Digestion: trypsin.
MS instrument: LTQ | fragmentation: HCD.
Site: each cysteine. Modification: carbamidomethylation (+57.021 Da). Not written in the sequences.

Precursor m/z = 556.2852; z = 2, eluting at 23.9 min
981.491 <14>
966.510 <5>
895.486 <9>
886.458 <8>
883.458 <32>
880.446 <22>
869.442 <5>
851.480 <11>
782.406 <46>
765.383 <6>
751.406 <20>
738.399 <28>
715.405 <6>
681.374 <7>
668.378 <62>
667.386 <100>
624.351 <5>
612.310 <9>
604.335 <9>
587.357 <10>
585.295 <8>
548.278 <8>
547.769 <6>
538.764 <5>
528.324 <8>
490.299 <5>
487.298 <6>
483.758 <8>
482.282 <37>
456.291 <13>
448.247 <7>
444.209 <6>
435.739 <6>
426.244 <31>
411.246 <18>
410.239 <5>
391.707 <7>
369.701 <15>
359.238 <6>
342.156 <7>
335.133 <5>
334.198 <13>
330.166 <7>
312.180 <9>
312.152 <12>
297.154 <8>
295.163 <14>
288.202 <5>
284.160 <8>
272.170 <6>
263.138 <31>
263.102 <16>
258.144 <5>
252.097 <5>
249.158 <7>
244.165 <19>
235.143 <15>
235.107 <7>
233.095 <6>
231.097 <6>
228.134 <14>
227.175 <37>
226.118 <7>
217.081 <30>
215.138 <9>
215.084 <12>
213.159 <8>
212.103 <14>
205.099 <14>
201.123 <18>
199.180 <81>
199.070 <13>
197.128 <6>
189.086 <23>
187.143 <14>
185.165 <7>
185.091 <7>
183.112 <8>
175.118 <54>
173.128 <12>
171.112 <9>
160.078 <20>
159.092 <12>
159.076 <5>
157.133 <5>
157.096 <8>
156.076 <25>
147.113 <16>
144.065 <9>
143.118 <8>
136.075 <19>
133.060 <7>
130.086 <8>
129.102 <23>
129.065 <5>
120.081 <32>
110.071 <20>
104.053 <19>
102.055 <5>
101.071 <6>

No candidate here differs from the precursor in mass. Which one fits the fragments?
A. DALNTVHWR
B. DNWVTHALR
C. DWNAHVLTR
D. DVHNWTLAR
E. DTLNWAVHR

E
Totals of matched b and y ions: 1 for A, 3 for B, 1 for C, 2 for D and 11 for E.

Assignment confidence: 99%
Identified fragments: 110.071 is H immonium | 159.092 is W immonium | 175.118 is y1 | 189.086 is a2 | 199.070 is b2-H2O | 217.081 is b2 | 312.152 is b3-H2O | 312.180 is y2 | 330.166 is b3 | 391.707 is y6^2 | 411.246 is y3 | 444.209 is b4 | 448.247 is y7^2 | 482.282 is y4 | 547.769 is p-NH3^2 | 765.383 is y6-NH3 | 782.406 is y6 | 895.486 is y7